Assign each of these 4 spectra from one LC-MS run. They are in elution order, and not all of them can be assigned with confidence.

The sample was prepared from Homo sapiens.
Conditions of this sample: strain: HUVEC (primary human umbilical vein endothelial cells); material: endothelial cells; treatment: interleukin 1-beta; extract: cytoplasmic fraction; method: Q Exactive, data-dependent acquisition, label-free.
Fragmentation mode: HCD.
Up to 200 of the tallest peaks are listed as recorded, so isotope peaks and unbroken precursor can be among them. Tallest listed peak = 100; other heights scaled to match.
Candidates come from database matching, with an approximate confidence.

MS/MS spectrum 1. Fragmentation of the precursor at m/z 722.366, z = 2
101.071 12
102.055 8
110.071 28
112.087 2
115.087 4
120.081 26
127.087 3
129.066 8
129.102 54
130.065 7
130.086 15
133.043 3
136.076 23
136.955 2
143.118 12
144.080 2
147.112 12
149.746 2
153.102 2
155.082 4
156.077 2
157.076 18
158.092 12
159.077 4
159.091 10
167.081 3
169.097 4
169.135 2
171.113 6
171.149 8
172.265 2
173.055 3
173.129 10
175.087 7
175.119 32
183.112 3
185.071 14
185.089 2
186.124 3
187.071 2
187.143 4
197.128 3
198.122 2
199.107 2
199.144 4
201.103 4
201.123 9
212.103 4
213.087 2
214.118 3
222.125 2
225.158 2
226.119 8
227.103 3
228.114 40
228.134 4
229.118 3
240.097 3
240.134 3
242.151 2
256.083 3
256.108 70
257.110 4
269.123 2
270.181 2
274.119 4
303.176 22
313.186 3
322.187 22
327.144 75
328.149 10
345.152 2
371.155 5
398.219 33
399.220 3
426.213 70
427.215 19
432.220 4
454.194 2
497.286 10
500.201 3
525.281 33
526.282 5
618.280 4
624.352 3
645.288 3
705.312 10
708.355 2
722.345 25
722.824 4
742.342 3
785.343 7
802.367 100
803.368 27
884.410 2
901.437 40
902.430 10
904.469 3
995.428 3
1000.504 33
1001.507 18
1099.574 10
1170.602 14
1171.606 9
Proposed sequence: WASVVVPSGQ(deam)EQR
How sure: 80%
Competing matches: WSAVVVPSGQ(deam)EQR - 10%
The peaks leave doubt about the order of one residue pair.
Assignments for the leading candidate:
802.367 → y(7)
327.144 → b(3)-H2O
426.213 → b(4)-H2O
901.437 → y(8)
1000.504 → y(9)
525.281 → b(5)-H2O
175.119 → y(1)
803.368 → y(7) 13C
303.176 → y(2)
427.215 → b(4)-H2O 13C
1001.507 → y(9) 13C
158.092 → y(1)-NH3
101.071 → immonium Q
1099.574 → y(10)
705.312 → y(6)
328.149 → b(3)-H2O 13C
159.091 → immonium W
171.149 → int VV-CO
102.055 → immonium E
785.343 → y(7)-NH3
371.155 → int PSGQ(deam)
526.282 → b(5)-H2O 13C
432.220 → y(3)
199.144 → int VV
159.077 → int AS
618.280 → y(5)
197.128 → int VP
500.201 → int PSGQ(deam)E
624.352 → b(6)-H2O
169.135 → int VP-CO
345.152 → b(3)
187.071 → int GQ(deam)
884.410 → y(8)-NH3
112.087 → immonium R-NH3

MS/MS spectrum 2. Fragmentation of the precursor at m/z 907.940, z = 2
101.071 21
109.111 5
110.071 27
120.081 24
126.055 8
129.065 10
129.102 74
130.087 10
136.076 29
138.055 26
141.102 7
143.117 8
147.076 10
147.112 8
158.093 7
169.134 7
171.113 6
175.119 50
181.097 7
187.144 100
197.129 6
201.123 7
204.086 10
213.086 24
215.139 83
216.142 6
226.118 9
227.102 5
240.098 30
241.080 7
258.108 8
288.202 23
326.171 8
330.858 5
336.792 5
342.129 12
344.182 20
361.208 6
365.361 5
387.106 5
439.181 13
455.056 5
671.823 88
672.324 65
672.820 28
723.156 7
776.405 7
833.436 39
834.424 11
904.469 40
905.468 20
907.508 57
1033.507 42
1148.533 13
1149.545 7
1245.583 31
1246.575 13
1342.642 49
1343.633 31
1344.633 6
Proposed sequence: TLEQPPDEAGSAAVC(cam)LR with an M+1 precursor
How sure: 90%
Matched intensity: 68%
Assignments:
187.144 → a(2)
671.823 → y(13)(2+)
215.139 → b(2)
672.324 → y(13)(2+) 13C
175.119 → y(1)
1342.642 → y(13)
1033.507 → y(10)
904.469 → y(9)
833.436 → y(8)
1245.583 → y(12)
240.098 → int EQ-H2O
672.820 → y(13)(2+) 13C2
213.086 → int PD
288.202 → y(2)
101.071 → immonium Q
344.182 → b(3)
905.468 → y(9) 13C
439.181 → int PPDE
1246.575 → y(12) 13C
1148.533 → y(11)
342.129 → int PDE
129.065 → int AG
226.118 → int QP
258.108 → int EQ
326.171 → b(3)-H2O
143.117 → int AV-CO
158.093 → y(1)-NH3
776.405 → y(7)
1149.545 → y(11) 13C
216.142 → b(2) 13C
171.113 → int AV
197.129 → b(2)-H2O

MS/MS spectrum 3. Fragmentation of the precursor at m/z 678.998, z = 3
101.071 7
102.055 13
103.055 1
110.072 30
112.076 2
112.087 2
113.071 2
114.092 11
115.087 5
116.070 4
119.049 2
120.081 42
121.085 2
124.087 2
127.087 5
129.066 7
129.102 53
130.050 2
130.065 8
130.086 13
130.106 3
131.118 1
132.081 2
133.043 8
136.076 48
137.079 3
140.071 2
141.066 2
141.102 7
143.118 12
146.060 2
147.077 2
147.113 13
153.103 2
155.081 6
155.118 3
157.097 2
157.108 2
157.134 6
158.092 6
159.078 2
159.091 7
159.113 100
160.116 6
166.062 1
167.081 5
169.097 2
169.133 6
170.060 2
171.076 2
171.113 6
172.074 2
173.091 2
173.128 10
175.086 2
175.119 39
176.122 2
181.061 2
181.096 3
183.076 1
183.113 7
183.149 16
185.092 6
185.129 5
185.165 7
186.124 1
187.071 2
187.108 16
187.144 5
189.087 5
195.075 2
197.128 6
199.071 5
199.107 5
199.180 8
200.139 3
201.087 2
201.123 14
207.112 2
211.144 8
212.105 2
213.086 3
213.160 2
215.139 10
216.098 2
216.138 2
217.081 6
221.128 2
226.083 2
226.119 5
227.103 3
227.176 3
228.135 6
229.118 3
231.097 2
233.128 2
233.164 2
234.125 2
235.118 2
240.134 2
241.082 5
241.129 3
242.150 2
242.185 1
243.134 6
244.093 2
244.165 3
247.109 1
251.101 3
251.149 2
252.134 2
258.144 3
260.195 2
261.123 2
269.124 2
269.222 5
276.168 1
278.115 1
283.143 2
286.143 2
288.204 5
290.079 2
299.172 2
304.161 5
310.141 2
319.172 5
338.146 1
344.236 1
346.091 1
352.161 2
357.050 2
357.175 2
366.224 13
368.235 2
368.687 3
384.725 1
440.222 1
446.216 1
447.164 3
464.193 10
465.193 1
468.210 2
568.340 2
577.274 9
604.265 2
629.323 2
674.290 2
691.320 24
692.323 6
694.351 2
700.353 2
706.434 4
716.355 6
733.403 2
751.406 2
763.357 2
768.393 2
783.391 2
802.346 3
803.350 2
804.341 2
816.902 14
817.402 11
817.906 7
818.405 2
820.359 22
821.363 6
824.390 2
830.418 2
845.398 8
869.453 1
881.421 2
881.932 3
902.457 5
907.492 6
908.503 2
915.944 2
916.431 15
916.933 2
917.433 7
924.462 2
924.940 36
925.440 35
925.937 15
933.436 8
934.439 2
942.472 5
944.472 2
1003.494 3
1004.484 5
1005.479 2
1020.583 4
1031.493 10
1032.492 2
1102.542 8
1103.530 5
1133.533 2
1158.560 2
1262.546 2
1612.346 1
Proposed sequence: SVSETRLEEALENLC(cam)ER
How sure: 99%
Matched intensity: 38%
Assignments:
159.113 → a(2)
175.119 → y(1)
924.940 → y(15)(2+)
925.440 → y(15)(2+) 13C
691.320 → y(5)
820.359 → y(6)
187.108 → b(2)
925.937 → y(15)(2+) 13C2
816.902 → y(13)(2+)
102.055 → immonium E
817.402 → y(13)(2+) 13C
1031.493 → b(9)
464.193 → y(3)
577.274 → y(4)
1102.542 → b(10)
933.436 → y(7)
133.043 → immonium C(cam)
817.906 → y(13)(2+) 13C2
692.323 → y(5) 13C
158.092 → y(1)-NH3
821.363 → y(6) 13C
160.116 → a(2) 13C
1004.484 → y(8)
304.161 → y(2)
902.457 → b(8)
447.164 → y(3)-NH3
802.346 → y(6)-H2O
1133.533 → y(9)
169.097 → b(2)-H2O
674.290 → y(5)-NH3
818.405 → y(13)(2+) 13C3
1005.479 → y(8) 13C
357.175 → int LEN
1032.492 → b(9) 13C
112.087 → immonium R-NH3
915.944 → y(15)-H2O(2+)
803.350 → y(6)-H2O 13C
176.122 → y(1) 13C
881.421 → y(14)(2+)
157.108 → y(1)-H2O
934.439 → y(7) 13C
465.193 → y(3) 13C

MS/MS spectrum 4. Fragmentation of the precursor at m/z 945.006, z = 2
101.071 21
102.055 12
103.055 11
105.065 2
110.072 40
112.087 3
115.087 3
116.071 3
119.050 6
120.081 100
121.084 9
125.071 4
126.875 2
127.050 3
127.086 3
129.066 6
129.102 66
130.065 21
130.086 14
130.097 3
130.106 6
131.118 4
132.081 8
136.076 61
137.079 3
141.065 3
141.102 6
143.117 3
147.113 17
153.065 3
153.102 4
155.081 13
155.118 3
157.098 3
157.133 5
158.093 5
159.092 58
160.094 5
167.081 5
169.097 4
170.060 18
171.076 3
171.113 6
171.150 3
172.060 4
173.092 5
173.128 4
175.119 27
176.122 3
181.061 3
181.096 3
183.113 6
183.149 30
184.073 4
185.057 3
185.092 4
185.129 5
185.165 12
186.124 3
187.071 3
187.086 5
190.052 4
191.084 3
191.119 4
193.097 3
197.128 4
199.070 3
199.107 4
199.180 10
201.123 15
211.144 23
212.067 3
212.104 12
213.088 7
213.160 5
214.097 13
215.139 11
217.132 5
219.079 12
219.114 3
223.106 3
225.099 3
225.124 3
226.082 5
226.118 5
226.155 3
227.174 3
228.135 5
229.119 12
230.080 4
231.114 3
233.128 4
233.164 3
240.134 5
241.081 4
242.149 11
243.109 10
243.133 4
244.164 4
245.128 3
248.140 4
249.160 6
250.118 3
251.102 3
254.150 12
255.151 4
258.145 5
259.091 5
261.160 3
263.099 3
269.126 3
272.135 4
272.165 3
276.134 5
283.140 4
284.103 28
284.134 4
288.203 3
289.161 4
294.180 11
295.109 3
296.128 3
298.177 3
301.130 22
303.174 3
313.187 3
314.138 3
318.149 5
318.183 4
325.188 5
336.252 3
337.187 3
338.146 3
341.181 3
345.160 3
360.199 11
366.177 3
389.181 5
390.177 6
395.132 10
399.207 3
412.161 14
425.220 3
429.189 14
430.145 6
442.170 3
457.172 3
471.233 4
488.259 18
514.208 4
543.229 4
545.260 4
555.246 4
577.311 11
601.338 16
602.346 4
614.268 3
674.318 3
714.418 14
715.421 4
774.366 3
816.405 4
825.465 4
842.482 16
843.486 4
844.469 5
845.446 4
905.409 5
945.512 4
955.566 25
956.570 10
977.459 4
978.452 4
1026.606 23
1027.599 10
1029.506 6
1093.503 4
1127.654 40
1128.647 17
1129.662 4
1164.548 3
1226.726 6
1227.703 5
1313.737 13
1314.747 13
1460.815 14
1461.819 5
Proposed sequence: WNQFSVTALQLLQANR
How sure: 99%
Matched intensity: 37%
Assignments:
120.081 → immonium F
159.092 → immonium W
1127.654 → y(10)
284.103 → b(2)-NH3
175.119 → y(1)
955.566 → y(8)
1026.606 → y(9)
301.130 → b(2)
101.071 → immonium Q
488.259 → y(4)
842.482 → y(7)
601.338 → y(5)
412.161 → b(3)-NH3
429.189 → b(3)
714.418 → y(6)
1460.815 → y(13)
1314.747 → y(12) 13C
1313.737 → y(12)
360.199 → y(3)
956.570 → y(8) 13C
121.084 → immonium F 13C
1029.506 → b(9)-H2O
1226.726 → y(11)
390.177 → int NQF
160.094 → immonium W 13C
158.093 → y(1)-NH3
1461.819 → y(13) 13C
272.135 → y(2)-NH3
843.486 → y(7) 13C
289.161 → y(2)
715.421 → y(6) 13C
825.465 → y(7)-NH3
471.233 → y(4)-NH3
602.346 → y(5) 13C
313.187 → int ALQ
112.087 → immonium R-NH3
176.122 → y(1) 13C